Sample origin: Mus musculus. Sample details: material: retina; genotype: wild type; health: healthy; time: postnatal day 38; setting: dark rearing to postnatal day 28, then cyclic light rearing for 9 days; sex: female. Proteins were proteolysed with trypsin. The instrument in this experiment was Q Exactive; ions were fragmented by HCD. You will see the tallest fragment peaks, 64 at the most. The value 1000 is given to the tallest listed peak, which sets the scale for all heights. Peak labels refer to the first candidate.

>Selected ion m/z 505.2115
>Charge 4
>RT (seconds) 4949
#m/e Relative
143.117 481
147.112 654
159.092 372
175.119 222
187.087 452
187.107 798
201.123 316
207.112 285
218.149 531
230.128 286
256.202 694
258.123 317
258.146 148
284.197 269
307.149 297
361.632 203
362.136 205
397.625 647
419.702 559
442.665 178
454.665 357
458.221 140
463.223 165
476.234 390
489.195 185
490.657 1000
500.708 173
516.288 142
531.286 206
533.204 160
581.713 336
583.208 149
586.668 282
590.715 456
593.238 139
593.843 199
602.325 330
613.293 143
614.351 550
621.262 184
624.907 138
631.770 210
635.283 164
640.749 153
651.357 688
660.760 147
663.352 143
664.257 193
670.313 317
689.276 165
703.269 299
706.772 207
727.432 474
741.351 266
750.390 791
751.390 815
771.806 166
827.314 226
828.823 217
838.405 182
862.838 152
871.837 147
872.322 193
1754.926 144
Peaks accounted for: 147.112: y1 +K | 218.149: y2 +A | 476.234: y4 +EE | 613.293: y5 +H | 307.149: y5^2+ | 670.313: y6 +G | 741.351: y7 +A | 838.405: y8 +P | 419.702: y8^2+ | 463.223: y9^2+ +S | 631.770: y12^2+ +AD[Cation:Ca]L | 689.276: y13^2+ +D | 771.806: b14^2+ | 201.123: y2-NH3 | 458.221: y4-H2O | 827.314: b15-H2O^2+ | 207.112: a2 | 500.708: p-H2O^4+ | 621.262: int. PAGHEE | 159.092: W immonium
Best candidate: FSGWYDADLSPAGHEEAK, carrying a calcium ion in place of two protons (+37.947 Da) at an undetermined site
Confidence: 0.90
Protein match: Phosphoglycerate mutase 1 (Pgam1, Q9DBJ1); Observed mass: 2016.817 Da